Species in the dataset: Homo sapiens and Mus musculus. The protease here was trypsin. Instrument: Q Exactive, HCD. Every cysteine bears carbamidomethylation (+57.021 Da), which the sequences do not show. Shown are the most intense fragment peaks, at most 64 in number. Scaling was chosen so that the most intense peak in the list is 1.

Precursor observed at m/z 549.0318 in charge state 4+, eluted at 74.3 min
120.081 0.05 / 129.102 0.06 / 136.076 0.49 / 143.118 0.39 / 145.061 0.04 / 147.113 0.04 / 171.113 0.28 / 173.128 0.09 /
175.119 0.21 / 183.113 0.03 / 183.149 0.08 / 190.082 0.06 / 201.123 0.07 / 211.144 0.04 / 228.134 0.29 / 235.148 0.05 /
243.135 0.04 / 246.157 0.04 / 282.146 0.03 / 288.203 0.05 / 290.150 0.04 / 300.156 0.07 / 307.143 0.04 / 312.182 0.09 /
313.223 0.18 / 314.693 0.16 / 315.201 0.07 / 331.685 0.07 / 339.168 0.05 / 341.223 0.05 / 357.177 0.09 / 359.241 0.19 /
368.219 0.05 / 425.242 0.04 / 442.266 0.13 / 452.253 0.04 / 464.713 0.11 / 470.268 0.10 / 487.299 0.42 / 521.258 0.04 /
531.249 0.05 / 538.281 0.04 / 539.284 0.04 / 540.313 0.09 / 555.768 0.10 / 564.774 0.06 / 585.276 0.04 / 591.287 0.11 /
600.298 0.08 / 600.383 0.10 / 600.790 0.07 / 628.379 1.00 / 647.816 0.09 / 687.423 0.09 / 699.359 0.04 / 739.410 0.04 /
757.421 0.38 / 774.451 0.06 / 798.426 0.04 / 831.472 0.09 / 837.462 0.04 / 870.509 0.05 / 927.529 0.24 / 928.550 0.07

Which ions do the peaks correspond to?
* 136.076 = Imm-Y
* 487.299 = y4
* 757.421 = y7-NH3
* 175.119 = y1
* 359.241 = y3
* 464.713 = b8++
* 591.287 = b11-H2O++
* 600.383 = y5
* 470.268 = y4-NH3
* 555.768 = b10-H2O++
* 687.423 = y6
* 831.472 = y8
* 600.298 = b11++
* 564.774 = b10++
* 774.451 = y7
* 288.203 = y2
* 521.258 = b9++

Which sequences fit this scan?
KHEALM[Oxidation]SDLSAYGSSIQALR
Match confidence: 0.99
Not ruled out: -
Likely interfering peptide: GLGLEPTALAR, 2+, precursor 549.32. Ions: b2 171.113, b3 228.134, y2 246.157, y6 628.379, y8 870.509, y9 927.529